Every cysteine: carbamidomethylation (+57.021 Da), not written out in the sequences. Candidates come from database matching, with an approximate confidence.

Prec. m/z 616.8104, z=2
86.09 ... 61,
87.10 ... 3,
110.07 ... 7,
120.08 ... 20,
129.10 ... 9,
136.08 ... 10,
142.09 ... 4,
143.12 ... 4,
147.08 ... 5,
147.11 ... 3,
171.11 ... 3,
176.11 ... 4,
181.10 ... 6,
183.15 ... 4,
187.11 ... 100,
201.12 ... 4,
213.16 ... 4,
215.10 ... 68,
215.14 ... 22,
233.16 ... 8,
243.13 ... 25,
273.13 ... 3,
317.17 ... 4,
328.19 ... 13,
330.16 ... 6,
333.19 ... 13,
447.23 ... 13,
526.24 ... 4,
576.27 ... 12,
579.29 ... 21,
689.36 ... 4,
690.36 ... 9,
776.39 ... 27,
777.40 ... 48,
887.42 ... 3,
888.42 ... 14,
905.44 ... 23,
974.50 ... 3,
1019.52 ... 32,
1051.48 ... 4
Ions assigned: y1 147.11; y2 333.19; y3 447.23; y4 576.27; y5 689.36; y6 776.39; y7 905.44; b2 215.10; b3 328.19; y1-H2O 129.10; y7-H2O 887.42; a2 187.11; internal SL 201.12; internal VL 213.16; internal LE-CO 215.14; internal LE 243.13; internal LES 330.16
Best hit: DVLESLENWK - 99%
Theoretical neutral mass: 1231.6085 Da | Precursor mass error: -1.8 ppm | Matched intensity: 55% | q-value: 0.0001 | Protein's organism: Sordaria macrospora | Measured neutral mass: 1231.606 Da

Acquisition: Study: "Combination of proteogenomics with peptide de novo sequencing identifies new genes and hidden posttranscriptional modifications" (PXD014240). Sample from Sordaria macrospora. The sample: strain: R19027 (wild type); genotype: wild type; genome: PRJNA391581; material: mycelium; time: 7 days; medium: BMM liquid medium; method: trypsin digestion, pH 8. Proteolysis: trypsin.